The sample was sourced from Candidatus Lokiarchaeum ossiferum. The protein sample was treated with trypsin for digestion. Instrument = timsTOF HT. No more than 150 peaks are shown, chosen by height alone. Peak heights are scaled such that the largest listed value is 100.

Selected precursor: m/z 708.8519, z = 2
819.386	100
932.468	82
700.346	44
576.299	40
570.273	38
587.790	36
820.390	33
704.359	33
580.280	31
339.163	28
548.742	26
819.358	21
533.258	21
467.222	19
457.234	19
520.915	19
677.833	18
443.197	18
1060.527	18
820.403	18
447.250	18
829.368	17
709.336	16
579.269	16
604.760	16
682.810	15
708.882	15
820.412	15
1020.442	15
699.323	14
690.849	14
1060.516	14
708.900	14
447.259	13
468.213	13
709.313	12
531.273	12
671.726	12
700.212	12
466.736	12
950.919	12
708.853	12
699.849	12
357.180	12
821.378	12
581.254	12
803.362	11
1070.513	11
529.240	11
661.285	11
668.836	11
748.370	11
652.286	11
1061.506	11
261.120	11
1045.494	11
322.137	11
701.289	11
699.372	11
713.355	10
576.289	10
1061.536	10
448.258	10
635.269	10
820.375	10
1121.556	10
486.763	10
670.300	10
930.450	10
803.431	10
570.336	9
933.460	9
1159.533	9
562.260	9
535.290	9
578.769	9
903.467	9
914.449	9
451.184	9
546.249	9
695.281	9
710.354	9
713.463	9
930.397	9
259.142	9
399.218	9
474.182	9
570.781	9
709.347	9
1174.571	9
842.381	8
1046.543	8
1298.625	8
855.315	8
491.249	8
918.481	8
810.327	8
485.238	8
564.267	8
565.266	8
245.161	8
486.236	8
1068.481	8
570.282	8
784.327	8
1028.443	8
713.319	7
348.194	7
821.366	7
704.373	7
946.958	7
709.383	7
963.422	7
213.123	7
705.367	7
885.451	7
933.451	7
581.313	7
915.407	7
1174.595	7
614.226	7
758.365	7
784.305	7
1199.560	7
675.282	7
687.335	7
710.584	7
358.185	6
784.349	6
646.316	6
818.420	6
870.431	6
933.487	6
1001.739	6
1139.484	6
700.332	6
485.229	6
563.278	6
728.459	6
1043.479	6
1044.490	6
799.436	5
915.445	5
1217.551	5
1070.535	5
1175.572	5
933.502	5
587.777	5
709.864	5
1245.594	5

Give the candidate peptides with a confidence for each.
EINQLDQETQAK (confident)

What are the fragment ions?
b3-H2O	339.163
b3	357.180
b3 13C	358.185
y4	447.259
y8(2+)	466.736
b4-H2O	467.222
b4-NH3	468.213
DQET internal	474.182
b4	485.238
y5	576.299
y10-NH3(2+)	579.269
y10(2+)	587.790
y6-NH3	687.335
parent-H2O(2+)	699.849
parent-NH3(2+)	700.346
y6	704.359
y6 13C	705.367
parent(2+)	708.853
b6	713.355
y7	819.386
y7 13C	820.390
y8-H2O	914.449
y8-H2O 13C	915.445
y8	932.468
y9	1060.527
y9 13C	1061.536
y10	1174.571
y10 13C	1175.572
b10	1199.560